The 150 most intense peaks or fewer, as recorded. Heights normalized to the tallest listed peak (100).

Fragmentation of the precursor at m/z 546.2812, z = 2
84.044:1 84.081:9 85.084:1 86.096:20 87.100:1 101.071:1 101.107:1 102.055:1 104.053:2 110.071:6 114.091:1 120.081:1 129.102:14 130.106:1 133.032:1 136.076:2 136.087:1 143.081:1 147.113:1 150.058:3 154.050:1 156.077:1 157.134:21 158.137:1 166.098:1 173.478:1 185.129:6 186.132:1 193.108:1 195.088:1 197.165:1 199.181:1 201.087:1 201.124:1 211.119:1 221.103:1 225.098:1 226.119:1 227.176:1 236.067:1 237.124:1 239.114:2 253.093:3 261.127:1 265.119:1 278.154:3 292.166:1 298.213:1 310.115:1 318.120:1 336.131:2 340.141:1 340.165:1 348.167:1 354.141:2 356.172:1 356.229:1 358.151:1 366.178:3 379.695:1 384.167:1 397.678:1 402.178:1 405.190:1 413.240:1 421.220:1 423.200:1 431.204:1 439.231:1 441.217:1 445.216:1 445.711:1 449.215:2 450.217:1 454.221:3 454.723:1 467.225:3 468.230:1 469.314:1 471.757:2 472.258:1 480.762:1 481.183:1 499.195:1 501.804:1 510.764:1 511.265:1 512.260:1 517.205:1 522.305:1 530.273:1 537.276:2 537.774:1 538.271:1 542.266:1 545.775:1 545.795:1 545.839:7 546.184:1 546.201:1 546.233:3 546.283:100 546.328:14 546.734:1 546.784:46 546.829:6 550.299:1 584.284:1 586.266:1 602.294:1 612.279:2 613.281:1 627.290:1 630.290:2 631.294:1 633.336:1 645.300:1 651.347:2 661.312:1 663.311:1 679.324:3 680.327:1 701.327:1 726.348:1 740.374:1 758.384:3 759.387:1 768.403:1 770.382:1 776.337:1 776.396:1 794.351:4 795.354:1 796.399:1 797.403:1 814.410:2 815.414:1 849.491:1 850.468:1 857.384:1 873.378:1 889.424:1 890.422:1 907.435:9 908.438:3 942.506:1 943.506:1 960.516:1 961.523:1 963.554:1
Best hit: AILDHTYKM - 0.99
Modifications: none; Formula: C49H78N12O14S; Theoretical neutral mass: 1090.5481 Da; Mass error: -0.2 ppm; Intensity explained: 77%; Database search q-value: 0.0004; Taxon: Homo sapiens; Precursor neutral mass: 1090.548 Da
Identified fragments: 84.081 (K-NH3 immonium), 85.084 (K-NH3 immonium M+1), 86.096 (L/I immonium), 87.100 (L/I immonium M+1), 101.107 (K immonium), 104.053 (M immonium), 110.071 (H immonium), 136.076 (Y immonium), 150.058 (y1), 157.134 (a2), 158.137 (a2 M+1), 185.129 (b2), 186.132 (b2 M+1), 199.181 (internal-IL-CO), 211.119 (internal-HT-CO), 221.103 (internal-HT-H2O), 225.098 (internal-DH-CO), 227.176 (internal-IL), 237.124 (internal-TY-CO), 239.114 (internal-HT), 253.093 (internal-DH), 261.127 (y2-NH3), 265.119 (internal-TY), 278.154 (y2), 292.166 (internal-YK), 298.213 (b3), 336.131 (internal-DHT-H2O), 340.165 (y5++), 354.141 (internal-DHT), 366.178 (internal-LDH), 384.167 (internal-HTY-H2O), 397.678 (y6++), 402.178 (internal-HTY), 413.240 (b4), 441.217 (y3), 445.216 (y7-H2O++), 445.711 (y7-NH3++), 454.221 (y7++), 454.723 (y7++ M+1), 467.225 (internal-LDHT), 468.230 (internal-LDHT M+1), 471.757 (b8++), 472.258 (b8++ M+1), 510.764 (y8++), 511.265 (y8++ M+1), 517.205 (internal-DHTY), 522.305 (a5), 530.273 (internal-HTYK), 537.276 (parent-H2O++), 537.774 (parent-H2O++ M+1), 538.271 (parent-H2O++ M+2), 542.266 (y4), 546.283 (parent++), 546.784 (parent++ M+1), 550.299 (b5), 633.336 (b6-H2O), 651.347 (b6), 661.312 (y5-H2O), 679.324 (y5), 680.327 (y5 M+1), 776.337 (y6-H2O), 794.351 (y6), 795.354 (y6 M+1), 796.399 (b7-H2O), 797.403 (b7-H2O M+1), 814.410 (b7), 815.414 (b7 M+1), 889.424 (y7-H2O), 890.422 (y7-H2O M+1), 907.435 (y7), 908.438 (y7 M+1), 942.506 (b8), 943.506 (b8 M+1)

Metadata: The sample under study is from Homo sapiens. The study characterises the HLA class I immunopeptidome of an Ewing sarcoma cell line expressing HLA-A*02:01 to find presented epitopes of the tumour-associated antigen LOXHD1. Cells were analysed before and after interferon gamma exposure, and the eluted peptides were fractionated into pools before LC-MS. Sample details: run type: fraction series; strain: SK-N-MC expressing HLA-A*02:01; material: cells; health: Ewing sarcoma; treatment: interferon gamma; dose: 100 IU/mL; time: 24 h; extract: HLA class I peptides (bb7.2 immunoprecipitation); fraction: 7. No protease was added before measurement. Data were collected with HCD fragmentation on Orbitrap Fusion.